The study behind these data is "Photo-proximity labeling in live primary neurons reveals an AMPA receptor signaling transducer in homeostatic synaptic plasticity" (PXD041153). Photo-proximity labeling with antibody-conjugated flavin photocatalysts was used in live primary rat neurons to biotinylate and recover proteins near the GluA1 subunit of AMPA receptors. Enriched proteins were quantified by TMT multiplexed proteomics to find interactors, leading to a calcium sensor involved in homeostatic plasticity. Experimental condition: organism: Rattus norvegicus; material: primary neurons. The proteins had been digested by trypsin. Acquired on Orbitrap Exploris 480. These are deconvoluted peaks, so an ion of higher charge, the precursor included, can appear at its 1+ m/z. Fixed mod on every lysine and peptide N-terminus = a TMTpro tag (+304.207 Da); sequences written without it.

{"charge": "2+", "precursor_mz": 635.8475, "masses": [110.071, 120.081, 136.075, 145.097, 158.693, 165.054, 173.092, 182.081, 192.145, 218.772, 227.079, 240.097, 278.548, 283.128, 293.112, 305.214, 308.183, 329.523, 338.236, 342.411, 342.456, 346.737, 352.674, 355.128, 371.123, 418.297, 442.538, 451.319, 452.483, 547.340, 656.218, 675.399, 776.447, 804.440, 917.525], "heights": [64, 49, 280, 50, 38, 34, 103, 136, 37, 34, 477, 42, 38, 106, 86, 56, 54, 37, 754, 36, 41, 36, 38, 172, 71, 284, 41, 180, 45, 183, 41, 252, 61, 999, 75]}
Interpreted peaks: 182.081 is y1, 283.128 is y2, 418.297 is b1, 547.340 is b2, 675.399 is b3, 804.440 is b4, 917.525 is b5, 776.447 is a4, 145.097 is AT-CO internal, 173.092 is AT internal, 136.075 is imm. Y, 305.214 is cleaved tag
Rank 1: LEQEIATY (99%)
Modified residues: only the fixed ones; Neutral mass: 1269.680 Da; Cleavage: one end was not made by the enzyme; Order taken from the database: none